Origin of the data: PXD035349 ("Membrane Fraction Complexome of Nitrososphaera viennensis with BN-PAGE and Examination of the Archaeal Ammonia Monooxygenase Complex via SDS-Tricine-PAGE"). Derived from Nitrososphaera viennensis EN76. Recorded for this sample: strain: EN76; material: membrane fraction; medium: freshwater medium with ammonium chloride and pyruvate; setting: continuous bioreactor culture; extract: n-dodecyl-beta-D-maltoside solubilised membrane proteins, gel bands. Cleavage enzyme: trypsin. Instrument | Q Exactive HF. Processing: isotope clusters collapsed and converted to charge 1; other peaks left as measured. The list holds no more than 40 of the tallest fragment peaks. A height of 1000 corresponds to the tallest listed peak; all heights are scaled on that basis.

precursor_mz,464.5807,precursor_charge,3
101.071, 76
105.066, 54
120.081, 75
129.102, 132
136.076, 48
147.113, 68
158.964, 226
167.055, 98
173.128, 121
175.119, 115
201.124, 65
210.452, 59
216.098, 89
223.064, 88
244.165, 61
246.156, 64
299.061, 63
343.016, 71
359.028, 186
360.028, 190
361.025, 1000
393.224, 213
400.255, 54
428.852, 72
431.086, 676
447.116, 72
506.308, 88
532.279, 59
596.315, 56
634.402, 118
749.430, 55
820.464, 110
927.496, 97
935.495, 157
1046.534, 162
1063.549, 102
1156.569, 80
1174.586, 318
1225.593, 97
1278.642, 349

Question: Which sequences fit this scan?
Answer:
* LSQQDADKIFAR - 0.99

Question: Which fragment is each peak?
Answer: 175.119 y1 +R; 246.156 y2 +A; 393.224 y3 +F; 506.308 y4 +I; 634.402 y5 +K; 749.430 y6 +D; 820.464 y7 +A; 935.495 y8 +D; 1063.549 y9 +Q; 532.279 y9^2; 596.315 y10^2 +Q; 1278.642 y11 +S; 201.124 b2 +LS; 1046.534 y9-17; 1174.586 y10-17; 173.128 a2; 101.071 imm(Q); 120.081 imm(F)

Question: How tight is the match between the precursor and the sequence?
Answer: By calculation the m/z is 464.5808, which means an error of -0.1 ppm.